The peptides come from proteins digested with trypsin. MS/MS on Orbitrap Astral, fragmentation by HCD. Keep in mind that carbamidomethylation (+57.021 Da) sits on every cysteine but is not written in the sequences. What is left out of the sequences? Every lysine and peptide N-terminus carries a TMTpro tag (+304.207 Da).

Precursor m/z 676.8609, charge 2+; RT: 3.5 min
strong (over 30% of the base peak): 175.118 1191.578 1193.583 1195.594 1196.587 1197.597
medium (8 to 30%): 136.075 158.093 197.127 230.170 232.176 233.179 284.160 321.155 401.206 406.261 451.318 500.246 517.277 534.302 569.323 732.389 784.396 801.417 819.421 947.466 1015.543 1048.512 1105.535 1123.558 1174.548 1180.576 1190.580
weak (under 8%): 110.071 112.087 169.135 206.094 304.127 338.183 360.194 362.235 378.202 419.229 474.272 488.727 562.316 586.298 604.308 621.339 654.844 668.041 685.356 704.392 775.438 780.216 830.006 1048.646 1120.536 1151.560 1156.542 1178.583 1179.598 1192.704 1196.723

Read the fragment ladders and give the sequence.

With m/z 676.8609 and charge 2+, the precursor has a neutral mass of 1351.707 Da.

Reading the y ions from the C-terminus, with water plus a proton (19.018) as the start:
y1 175.118: +156.100 = R
y2 338.183: +163.065 = Y
y4 534.302: +196.119 = a gap (could be P + V, in either order)
y5 621.339: +87.037 = S
y6 784.396: +163.057 = Y
y7 947.466: +163.070 = Y
Intact peptide (MH+) less the final y ion: 405.25 = T with the terminal +304.21

b series, N-terminal residue first, counted from a proton (1.007):
b1 406.261: +405.254 = T with the terminal +304.21
b2 569.323: +163.062 = Y
b3 732.389: +163.066 = Y
b4 819.421: +87.032 = S
b6 1015.543: +196.122 = a gap (could be P + V, in either order)
Step from the last b ion to MH+ less water: 319.16 = a gap (could be R + Y, in either order)

From these steps alone: TYYS[196.122]YR.

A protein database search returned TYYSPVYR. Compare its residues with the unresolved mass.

196.122 = PV (calculated 196.121)
Its calculated mass is 1351.710 Da, and the precursor gives 1351.707.

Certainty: 99%
Ions assigned:
175.118	y1
338.183	y2
534.302	y4
621.339	y5
784.396	y6
947.466	y7
406.261	b1
569.323	b2
732.389	b3
819.421	b4
1015.543	b6
158.093	y1-NH3
321.155	y2-NH3
517.277	y4-NH3
604.308	y5-NH3
801.417	b4-H2O
704.392	a3
284.160	SPV internal
360.194	PVY internal
112.087	immonium R-NH3
136.075	immonium Y